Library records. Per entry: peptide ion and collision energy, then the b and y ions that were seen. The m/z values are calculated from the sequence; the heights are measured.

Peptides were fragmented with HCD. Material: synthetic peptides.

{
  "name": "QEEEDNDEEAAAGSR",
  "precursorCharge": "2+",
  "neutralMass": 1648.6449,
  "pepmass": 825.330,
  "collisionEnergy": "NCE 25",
  "msms": {"175.119": [11, "y1"], "258.108": [48, "b2"], "262.151": [14, "y2"], "319.172": [88, "y3"], "387.151": [23, "b3"], "390.210": [100, "y4"], "461.247": [71, "y5"], "516.194": [11, "b4"], "532.284": [67, "y6"], "631.221": [8, "b5"], "632.258": [11, "y12++"], "661.326": [47, "y7"], "696.779": [9, "y13++"], "745.263": [6, "b6"], "761.300": [6, "y14++"], "790.369": [47, "y8"], "860.290": [7, "b7"], "905.396": [46, "y9"], "1019.439": [47, "y10"], "1118.376": [6, "b9"], "1134.466": [60, "y11"], "1189.413": [5, "b10"], "1260.450": [7, "b11"], "1263.508": [38, "y12"], "1331.487": [6, "b12"], "1392.551": [52, "y13"], "1521.594": [3, "y14"]}
}

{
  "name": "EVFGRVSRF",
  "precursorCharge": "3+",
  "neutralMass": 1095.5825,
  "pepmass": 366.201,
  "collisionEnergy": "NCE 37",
  "msms": {"166.086": [11, "y1"], "322.187": [1, "y2"], "332.698": [2, "y5++"], "361.209": [100, "y6++"], "409.219": [8, "y3"], "434.743": [27, "y7++"], "484.277": [2, "y8++"], "508.288": [14, "y4"]}
}

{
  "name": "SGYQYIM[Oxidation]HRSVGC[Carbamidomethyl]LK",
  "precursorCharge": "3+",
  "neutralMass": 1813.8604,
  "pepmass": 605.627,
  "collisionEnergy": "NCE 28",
  "msms": {"145.061": [7, "b2"], "147.113": [6, "y1"], "260.197": [3, "y2"], "308.124": [17, "b3"], "410.229": [4, "y7++"], "420.228": [1, "y3"], "436.183": [8, "b4"], "477.249": [4, "y4"], "478.758": [10, "y8++"], "552.276": [24, "y9++"], "576.317": [1, "y5"], "599.246": [5, "b5"], "608.818": [42, "y10++"], "663.349": [4, "y6"], "690.350": [100, "y11++"], "754.379": [58, "y12++"], "778.343": [4, "b13++"], "834.885": [4, "b14++"], "835.911": [17, "y13++"], "864.421": [7, "y14++"], "956.509": [2, "y8"]}
}

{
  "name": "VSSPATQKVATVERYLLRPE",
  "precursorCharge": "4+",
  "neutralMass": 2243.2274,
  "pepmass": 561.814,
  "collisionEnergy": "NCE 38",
  "msms": {"148.060": [30, "y1"], "187.108": [25, "b2"], "245.113": [32, "y2"], "401.214": [6, "y3"], "473.777": [14, "y7++"], "514.298": [5, "y4"], "525.307": [2, "y13+++"], "538.298": [4, "y8++"], "567.993": [2, "y14+++"], "587.833": [6, "y9++"], "601.676": [15, "y15+++"], "615.347": [4, "b17+++"], "625.355": [16, "y16+++"], "627.382": [5, "y5"], "638.356": [23, "y10++"], "657.706": [79, "y17+++"], "673.875": [80, "y11++"], "686.716": [20, "y18+++"], "715.727": [6, "y19+++"], "723.409": [100, "y12++"], "787.457": [84, "y13++"], "790.446": [8, "y6"], "799.431": [2, "b8"], "851.486": [51, "y14++"], "902.010": [66, "y15++"], "937.528": [44, "y16++"], "986.055": [24, "y17++"]}
}

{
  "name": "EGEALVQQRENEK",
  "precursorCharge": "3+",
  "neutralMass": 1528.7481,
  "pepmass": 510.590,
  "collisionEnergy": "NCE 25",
  "msms": {"147.113": [1, "y1"], "187.071": [2, "b2"], "276.155": [1, "y2"], "316.114": [1, "b3"], "338.175": [1, "y5++"], "387.151": [1, "b4"], "390.198": [1, "y3"], "402.204": [4, "y6++"], "466.233": [25, "y7++"], "500.235": [1, "b5"], "515.767": [100, "y8++"], "519.241": [1, "y4"], "572.309": [52, "y9++"], "599.304": [1, "b6"], "607.828": [40, "y10++"], "672.349": [7, "y11++"], "675.342": [1, "y5"], "700.860": [5, "y12++"], "803.401": [1, "y6"], "931.459": [1, "y7"], "1030.528": [1, "y8"]}
}

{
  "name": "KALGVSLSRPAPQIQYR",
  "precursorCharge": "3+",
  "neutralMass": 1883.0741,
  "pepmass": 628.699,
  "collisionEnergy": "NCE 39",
  "msms": {"175.119": [49, "y1"], "200.139": [16, "b2"], "313.223": [16, "b3"], "338.182": [8, "y2"], "370.245": [3, "b4"], "402.722": [5, "y6++"], "456.785": [2, "b9++"], "466.241": [8, "y3"], "469.313": [3, "b5"], "486.767": [3, "y8++"], "564.817": [4, "y9++"], "579.325": [6, "y4"], "608.333": [6, "y10++"], "653.385": [2, "b13++"], "664.875": [8, "y11++"], "707.383": [3, "y5"], "708.391": [42, "y12++"], "756.461": [2, "b8"], "757.926": [19, "y13++"], "786.436": [98, "y14++"], "804.436": [27, "y6"], "842.978": [100, "y15++"], "875.473": [7, "y7"], "878.497": [99, "y16++"], "972.526": [76, "y8"], "1080.652": [2, "b11"], "1415.775": [2, "y12"]}
}

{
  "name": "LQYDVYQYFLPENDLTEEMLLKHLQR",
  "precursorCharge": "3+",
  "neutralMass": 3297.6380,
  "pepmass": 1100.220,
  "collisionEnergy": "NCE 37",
  "msms": {"175.119": [21, "y1"], "242.150": [100, "b2"], "303.178": [18, "y2"], "405.213": [16, "b3"], "416.262": [27, "y3"], "519.816": [1, "y8++"], "520.240": [21, "b4"], "553.320": [73, "y4"], "619.309": [7, "b5"], "681.415": [43, "y5"], "699.382": [1, "y11++"], "755.924": [4, "y12++"], "782.372": [6, "b6"], "794.500": [30, "y6"], "870.459": [4, "y14++"], "907.584": [20, "y7"], "934.980": [2, "y15++"], "983.507": [33, "y16++"], "1038.624": [21, "y8"], "1040.049": [6, "y17++"], "1073.494": [1, "b8"], "1113.583": [2, "y18++"], "1167.667": [20, "y9"], "1296.709": [19, "y10"], "1340.676": [1, "y21++"], "1397.757": [22, "y11"], "1510.841": [14, "y12"], "1625.868": [5, "y13"], "1739.911": [4, "y14"], "1868.953": [2, "y15"], "1966.006": [18, "y16"]}
}

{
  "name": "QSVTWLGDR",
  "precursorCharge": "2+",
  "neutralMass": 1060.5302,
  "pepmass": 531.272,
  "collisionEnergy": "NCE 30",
  "msms": {"175.119": [29, "y1"], "216.098": [18, "b2"], "290.146": [1, "y2"], "315.166": [8, "b3"], "323.669": [5, "y5++"], "347.167": [63, "y3"], "374.193": [8, "y6++"], "460.251": [94, "y4"], "646.331": [86, "y5"], "747.378": [100, "y6"], "846.447": [51, "y7"], "933.479": [22, "y8"]}
}